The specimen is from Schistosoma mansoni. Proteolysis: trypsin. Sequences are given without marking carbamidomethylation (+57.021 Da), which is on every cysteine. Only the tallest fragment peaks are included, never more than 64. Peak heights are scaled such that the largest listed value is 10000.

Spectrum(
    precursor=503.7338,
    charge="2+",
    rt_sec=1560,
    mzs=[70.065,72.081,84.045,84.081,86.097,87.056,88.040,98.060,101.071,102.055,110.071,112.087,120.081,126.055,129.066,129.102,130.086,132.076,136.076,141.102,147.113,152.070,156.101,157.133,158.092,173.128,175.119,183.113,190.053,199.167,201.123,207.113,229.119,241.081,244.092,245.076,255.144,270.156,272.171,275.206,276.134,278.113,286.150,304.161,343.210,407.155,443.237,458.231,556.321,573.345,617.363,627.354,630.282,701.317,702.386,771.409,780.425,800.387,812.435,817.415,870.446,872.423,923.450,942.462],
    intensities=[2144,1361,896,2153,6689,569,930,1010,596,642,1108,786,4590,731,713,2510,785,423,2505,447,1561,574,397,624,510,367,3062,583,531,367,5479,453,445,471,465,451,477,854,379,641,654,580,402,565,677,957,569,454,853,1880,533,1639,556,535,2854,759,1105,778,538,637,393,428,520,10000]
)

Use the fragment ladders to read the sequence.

Charge 2+ and m/z 503.7338 put the neutral mass of the precursor at 1005.453 Da.

Stepping through the y ions from the C-terminus, beginning from water plus a proton (19.018):
y1 175.119: +156.101 = R
y2 304.161: +129.042 = E
y4 573.345: +269.184 = a gap that fits L/I + R (order open)
y5 702.386: +129.041 = E
y6 817.415: +115.029 = D
Last y -> MH+ (whole peptide): 189.05 = M(+15.99) with the terminal +42.01

Putting the steps together: [+42.0106]-M[+15.9949]DE[gap 269.184]ER. This is not a full sequence.

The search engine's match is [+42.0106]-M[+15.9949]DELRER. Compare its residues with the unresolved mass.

- LR: calculated 269.185, observed 269.184
The peptide's calculated mass is 1005.455 Da.

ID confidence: 99%
Identified fragments: 84.045 is imm(E-H2O), 86.097 is imm(L/I), 88.040 is imm(D), 102.055 is imm(E), 112.087 is imm(R-NH3), 158.092 is y1-NH3+, 175.119 is y1+, 190.053 is b1+, 241.081 is b2-CH4SO+, 286.150 is y2-H2O+, 304.161 is y2+, 443.237 is y3-NH3+, 556.321 is y4-NH3+, 573.345 is y4+, 702.386 is y5+, 800.387 is y6-NH3+, 817.415 is y6+